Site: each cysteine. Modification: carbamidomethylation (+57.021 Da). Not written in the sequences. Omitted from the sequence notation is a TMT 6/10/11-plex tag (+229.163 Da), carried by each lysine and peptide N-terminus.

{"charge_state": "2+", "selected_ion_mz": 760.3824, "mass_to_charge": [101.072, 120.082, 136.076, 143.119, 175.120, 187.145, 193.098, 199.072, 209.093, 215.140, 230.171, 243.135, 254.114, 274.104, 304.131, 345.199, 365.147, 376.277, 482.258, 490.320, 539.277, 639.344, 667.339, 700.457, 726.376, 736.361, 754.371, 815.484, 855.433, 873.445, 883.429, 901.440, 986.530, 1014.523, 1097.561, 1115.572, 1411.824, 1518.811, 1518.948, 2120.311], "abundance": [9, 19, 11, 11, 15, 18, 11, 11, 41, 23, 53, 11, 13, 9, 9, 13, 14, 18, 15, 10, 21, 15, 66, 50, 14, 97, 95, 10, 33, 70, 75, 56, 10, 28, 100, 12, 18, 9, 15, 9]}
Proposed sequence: DHGQSFLTLESG (almost certain)
Monoisotopic mass: 1518.7517 Da; Share of listed intensity explained: 73%; Bond coverage: 8 of 11; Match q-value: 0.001; Source protein: ABC-type transporter, periplasmic component: PAAT family (H16_A0472, Q0KEE9); Taxon: Cupriavidus necator; Peptide ends: one end was not made by the enzyme
Fragment matches: 1097.561 b8-H2O, 736.361 b5-H2O, 754.371 b5, 883.429 b6-H2O, 873.445 a6, 667.339 b4, 901.440 b6, 230.171 whole tag, 1014.523 b7, 215.140 internal LT, 539.277 b3, 120.082 imm(F), 187.145 internal LT-CO, 639.344 a4, 482.258 b2, 726.376 a5, 345.199 b1, 1115.572 b8, 243.135 internal LE, 986.530 a7, 274.104 y3-H2O, 101.072 imm(Q)

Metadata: Species sampled: Cupriavidus necator H16. Conditions of this sample: strain: H16; material: cells. Enzyme: trypsin. Instrument used: Q Exactive. Note that fragments of known charge are reported as if singly charged.